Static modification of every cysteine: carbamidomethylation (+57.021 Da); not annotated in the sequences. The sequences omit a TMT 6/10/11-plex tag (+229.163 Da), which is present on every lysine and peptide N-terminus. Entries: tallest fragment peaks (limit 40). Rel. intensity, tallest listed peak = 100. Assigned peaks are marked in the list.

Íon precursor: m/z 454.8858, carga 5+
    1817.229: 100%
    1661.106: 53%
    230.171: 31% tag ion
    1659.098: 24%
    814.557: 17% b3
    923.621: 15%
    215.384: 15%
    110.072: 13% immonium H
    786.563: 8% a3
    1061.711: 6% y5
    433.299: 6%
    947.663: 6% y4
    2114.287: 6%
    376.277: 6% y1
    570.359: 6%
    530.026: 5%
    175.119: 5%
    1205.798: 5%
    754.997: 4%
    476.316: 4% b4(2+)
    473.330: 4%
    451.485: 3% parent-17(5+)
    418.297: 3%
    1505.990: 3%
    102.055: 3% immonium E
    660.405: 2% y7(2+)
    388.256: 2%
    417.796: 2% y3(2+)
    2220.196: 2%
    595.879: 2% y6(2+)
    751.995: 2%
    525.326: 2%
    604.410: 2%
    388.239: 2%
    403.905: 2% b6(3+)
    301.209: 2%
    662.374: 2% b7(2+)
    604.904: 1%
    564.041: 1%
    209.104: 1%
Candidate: LNKHEENLKTK (confidence 0.99)
PTMs: only the fixed ones
Calculated mass: 2269.3929 Da
Precursor error: -0.1 ppm
Explained intensity: 28%
Backbone bonds with an ion: 7 of 10
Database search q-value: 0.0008
Source protein: Large ribosomal subunit protein uL29 (RPL35, P42766)
Measured neutral mass: 2269.393 Da

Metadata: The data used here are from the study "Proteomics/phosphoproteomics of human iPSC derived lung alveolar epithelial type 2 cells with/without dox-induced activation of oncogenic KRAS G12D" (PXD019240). Organism(s): Homo sapiens. Sample conditions: strain: iPSC line with NKX2-1 GFP and SFTPC tdTomato reporters; material: iPSC-derived alveolar epithelial type 2 cells; genotype: doxycycline-inducible KRAS G12D in AAVS1; extract: whole proteome; tmt mix: doxycycline vs vehicle. Digestion protease: trypsin. Data acquired on Q Exactive HF-X. The peak lists were processed by MaxQuant, which moves fragments of known charge to their 1+ m/z.